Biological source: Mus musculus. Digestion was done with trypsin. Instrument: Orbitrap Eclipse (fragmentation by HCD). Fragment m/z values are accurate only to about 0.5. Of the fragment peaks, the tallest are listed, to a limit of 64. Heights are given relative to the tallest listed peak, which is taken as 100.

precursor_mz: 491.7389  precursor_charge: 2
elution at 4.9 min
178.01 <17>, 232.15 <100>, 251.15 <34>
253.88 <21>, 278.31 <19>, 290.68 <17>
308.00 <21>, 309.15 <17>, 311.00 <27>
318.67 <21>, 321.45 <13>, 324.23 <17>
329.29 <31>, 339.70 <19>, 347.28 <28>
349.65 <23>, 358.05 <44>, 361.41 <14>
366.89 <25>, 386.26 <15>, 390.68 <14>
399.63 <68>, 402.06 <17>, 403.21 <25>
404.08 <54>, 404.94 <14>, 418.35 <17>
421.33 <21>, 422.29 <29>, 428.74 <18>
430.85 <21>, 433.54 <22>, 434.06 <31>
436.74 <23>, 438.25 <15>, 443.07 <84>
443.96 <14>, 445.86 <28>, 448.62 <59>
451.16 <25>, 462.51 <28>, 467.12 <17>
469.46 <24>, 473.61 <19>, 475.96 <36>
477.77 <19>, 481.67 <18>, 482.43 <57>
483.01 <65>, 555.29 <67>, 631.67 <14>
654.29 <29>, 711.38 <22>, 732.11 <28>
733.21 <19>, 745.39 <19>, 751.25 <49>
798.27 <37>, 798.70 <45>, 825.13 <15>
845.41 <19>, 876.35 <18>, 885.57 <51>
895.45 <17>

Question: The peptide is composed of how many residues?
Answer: 10 residues.

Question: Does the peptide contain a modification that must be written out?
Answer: Modifications to report: none.

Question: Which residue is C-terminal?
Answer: It is arginine (R).

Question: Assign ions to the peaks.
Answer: {"y2": 232.15, "y3": 347.28, "y4": 418.35, "y5": 555.29, "y5(2+)": 278.31, "y6": 654.29, "y7": 711.38, "y8": 798.70, "y8(2+)": 399.63, "y9": 885.57, "b4": 329.29, "b8": 751.25, "precursor-H2O(2+)": 483.01}

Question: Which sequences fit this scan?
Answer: {"PSSGVHADGR": "almost certain, 99%"}

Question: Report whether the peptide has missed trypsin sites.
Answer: The peptide contains none.

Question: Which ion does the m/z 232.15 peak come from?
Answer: Peak m/z 232.15 -> y2: the last 2 residues (GR), charge 1+.